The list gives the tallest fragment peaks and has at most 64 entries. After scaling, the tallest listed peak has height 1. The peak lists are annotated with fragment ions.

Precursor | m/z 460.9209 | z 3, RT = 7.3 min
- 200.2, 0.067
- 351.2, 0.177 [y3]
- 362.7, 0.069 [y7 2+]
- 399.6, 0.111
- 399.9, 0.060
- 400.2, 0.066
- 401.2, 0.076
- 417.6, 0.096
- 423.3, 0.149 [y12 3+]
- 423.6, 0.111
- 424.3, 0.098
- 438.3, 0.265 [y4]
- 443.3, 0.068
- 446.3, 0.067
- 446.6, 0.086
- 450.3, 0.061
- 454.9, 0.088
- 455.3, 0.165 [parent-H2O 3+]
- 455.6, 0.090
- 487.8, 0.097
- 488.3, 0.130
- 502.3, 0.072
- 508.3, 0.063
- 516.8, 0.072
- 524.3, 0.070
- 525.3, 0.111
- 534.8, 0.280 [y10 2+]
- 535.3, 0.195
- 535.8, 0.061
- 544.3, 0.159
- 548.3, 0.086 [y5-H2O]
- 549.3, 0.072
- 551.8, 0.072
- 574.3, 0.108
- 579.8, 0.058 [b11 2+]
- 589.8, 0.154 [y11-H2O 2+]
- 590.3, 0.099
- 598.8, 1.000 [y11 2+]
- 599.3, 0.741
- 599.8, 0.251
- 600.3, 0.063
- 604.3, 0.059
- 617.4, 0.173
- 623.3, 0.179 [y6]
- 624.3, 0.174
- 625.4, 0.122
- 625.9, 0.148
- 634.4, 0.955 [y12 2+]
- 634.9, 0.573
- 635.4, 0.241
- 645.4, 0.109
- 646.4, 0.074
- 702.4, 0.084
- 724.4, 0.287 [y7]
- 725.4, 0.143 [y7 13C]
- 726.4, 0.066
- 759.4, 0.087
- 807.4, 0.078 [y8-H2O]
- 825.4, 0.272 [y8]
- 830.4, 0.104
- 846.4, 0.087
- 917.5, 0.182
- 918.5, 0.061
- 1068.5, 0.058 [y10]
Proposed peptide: LAKDKTTGQSKGF
Certainty: near certain
Modified residues: none
Calculated monoisotopic mass: 1379.7409 Da
Explained intensity: 42%
Bonds covered: 9 of 12
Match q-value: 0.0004
Taxon: Homo sapiens
Precursor neutral mass: 1379.741 Da
Order not fixed by the main ion series: D4-K5, G8-Q9, G12-F13

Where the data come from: Sample organism: Homo sapiens. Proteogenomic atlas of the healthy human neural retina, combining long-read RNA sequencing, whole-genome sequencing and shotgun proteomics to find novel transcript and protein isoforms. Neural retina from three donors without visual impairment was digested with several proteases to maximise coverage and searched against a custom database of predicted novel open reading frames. The proteins had been digested by chymotrypsin. Recorded on timsTOF Pro 2. MS2 resolution: low (0.5 m/z tolerance).